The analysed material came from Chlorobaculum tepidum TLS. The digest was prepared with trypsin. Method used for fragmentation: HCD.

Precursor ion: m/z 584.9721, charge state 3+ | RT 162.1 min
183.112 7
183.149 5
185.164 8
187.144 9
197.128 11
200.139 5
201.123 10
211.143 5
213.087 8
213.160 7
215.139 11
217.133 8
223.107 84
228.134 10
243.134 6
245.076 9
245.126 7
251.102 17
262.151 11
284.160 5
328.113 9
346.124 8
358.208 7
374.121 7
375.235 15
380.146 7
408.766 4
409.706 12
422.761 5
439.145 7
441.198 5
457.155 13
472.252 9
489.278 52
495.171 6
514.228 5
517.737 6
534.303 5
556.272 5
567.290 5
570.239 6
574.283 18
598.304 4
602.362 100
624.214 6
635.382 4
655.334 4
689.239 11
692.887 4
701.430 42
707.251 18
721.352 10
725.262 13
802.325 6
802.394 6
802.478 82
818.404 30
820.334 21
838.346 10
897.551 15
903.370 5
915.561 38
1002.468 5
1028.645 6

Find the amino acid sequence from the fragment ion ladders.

For precursor m/z 584.9721 and charge 3+: neutral mass 1751.894 Da.

y ions in order from the C-terminus, measured from water plus a proton (19.018):
y2 262.151: +243.133 = possibly D + K, or R + S (order not shown)
y3 375.235: +113.084 = L/I
y4 489.278: +114.043 = N
y5 602.362: +113.084 = L/I
y6 701.430: +99.068 = V
y7 802.478: +101.048 = T
y8 915.561: +113.083 = L/I
y9 1028.645: +113.084 = L/I
From the final y ion to the full peptide (MH+): 724.26 = a stretch of undetermined residues

b series, read from the N-terminus, beginning at a proton (1.007):
b2 251.102: +250.095 = possibly C + F, or S + Y (order not shown)
b3 380.146: +129.044 = E
b4 495.171: +115.025 = D
b5 624.214: +129.043 = E
b6 725.262: +101.048 = T
b7 838.346: +113.084 = L/I

What the steps support is [250.095]EDETLLTVLNL[243.133]; they leave the rest open. Mass does not tell L from I, so L stands for either.

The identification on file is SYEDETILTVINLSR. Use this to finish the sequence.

250.095 = SY (calculated 250.095)
243.133 = SR (calculated 243.133)
Peptide mass: 1751.894 Da (calculated).

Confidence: firm
Fragment assignments:
- 183.112: internal TV-H2O
- 185.164: internal VI-CO
- 187.144: internal TI-CO
- 197.128: internal TI-H2O
- 200.139: internal IN-CO
- 201.123: internal TV
- 213.160: internal VI
- 215.139: internal TI
- 223.107: a2+
- 228.134: internal IN
- 245.076: internal ED
- 245.126: y2-NH3+
- 251.102: b2+
- 262.151: y2+
- 328.113: internal DET-H2O
- 346.124: internal DET
- 358.208: y3-NH3+
- 374.121: internal EDE
- 375.235: y3+
- 380.146: b3+
- 472.252: y4-NH3+
- 489.278: y4+
- 495.171: b4+
- 602.362: y5+
- 624.214: b5+
- 701.430: y6+
- 707.251: b6-H2O+
- 725.262: b6+
- 802.478: y7+
- 820.334: b7-H2O+
- 838.346: b7+
- 897.551: y8-H2O+
- 915.561: y8+
- 1028.645: y9+